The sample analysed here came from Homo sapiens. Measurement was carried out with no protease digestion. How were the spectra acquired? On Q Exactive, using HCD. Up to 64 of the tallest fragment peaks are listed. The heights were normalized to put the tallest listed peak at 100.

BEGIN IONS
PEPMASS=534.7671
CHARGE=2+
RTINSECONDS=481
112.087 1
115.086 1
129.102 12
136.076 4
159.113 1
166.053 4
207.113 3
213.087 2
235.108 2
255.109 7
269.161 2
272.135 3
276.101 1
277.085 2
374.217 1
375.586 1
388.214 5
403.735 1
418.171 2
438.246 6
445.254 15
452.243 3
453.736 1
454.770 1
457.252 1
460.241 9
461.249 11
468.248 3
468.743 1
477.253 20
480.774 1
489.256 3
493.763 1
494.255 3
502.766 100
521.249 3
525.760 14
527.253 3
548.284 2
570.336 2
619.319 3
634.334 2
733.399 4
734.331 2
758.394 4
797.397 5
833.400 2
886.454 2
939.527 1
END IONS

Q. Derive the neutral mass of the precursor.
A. 1067.520 Da, i.e. (m/z − 1.00728) × 2.

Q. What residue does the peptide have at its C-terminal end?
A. Methionine, i.e. M.

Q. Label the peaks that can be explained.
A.
112.087  imm R-NH3
136.076  imm Y
166.053  y1
255.109  b2-NH3
272.135  b2
276.101  y2-H2O
277.085  y2-NH3
388.214  b6 2+
418.171  b3-NH3
445.254  y7-CH4SO 2+
452.243  b7 2+
457.252  y4-CH4SO
468.743  y7-NH3 2+
477.253  y7 2+
502.766  precursor-CH4SO 2+
521.249  y4
525.760  precursor-H2O 2+
548.284  b4
570.336  y5-CH4SO
619.319  b5
634.334  y5
733.399  y6-CH4SO
758.394  b6-NH3
797.397  y6
886.454  b7-NH3

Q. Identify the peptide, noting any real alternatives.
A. DRYLARQM[Oxidation]
Match confidence: firm

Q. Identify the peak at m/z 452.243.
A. Identity of m/z 452.243: b7 2+ - the first 7 residues (DRYLARQ), charge 2+.

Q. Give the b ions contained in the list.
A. b2, b4, b5, b6 and b7.

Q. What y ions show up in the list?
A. y1, y4, y5, y6 and y7.